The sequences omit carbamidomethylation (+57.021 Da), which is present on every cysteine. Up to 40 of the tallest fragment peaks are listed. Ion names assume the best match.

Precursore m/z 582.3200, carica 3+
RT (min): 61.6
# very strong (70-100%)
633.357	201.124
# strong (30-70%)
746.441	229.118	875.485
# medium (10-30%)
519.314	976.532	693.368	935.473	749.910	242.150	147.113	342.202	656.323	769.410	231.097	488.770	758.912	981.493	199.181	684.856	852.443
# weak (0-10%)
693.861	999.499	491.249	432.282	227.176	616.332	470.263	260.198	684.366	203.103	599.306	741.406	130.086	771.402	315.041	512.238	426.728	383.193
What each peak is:
| m/z | ion |
|---|---|
| 147.113 | y1 |
| 260.198 | y2 |
| 432.282 | y4 |
| 519.314 | y5 |
| 633.357 | y6 |
| 746.441 | y7 |
| 875.485 | y8 |
| 976.532 | y9 |
| 488.770 | y9^2 |
| 758.912 | y14^2 |
| 229.118 | b2 |
| 342.202 | b3 |
| 470.263 | b4 |
| 599.306 | b5 |
| 656.323 | b6 |
| 769.410 | b7 |
| 999.499 | b9 |
| 130.086 | y1-NH3 |
| 616.332 | y6-NH3 |
| 693.368 | y13-H2O^2 |
| 693.861 | y13-NH3^2 |
| 749.910 | y14-H2O^2 |
| 852.443 | b8-H2O |
| 981.493 | b9-H2O |
| 201.124 | a2 |
| 199.181 | int. LL-CO |
| 203.103 | int. TE-CO |
| 227.176 | int. LL |
| 231.097 | int. TE |
| 242.150 | int. LQ |
Best candidate: DLLQEGLTELNSTAIK (0.90)
Mods: none
Formula: C75H129N19O28
Mass error: +7.3 ppm
Explained intensity: 88%
Organism: Homo sapiens
Residues whose order the peaks leave open: D1-L2, T13-A14

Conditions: The specimen is from Homo sapiens. Enzyme: trypsin. The experiment used HCD for fragmentation.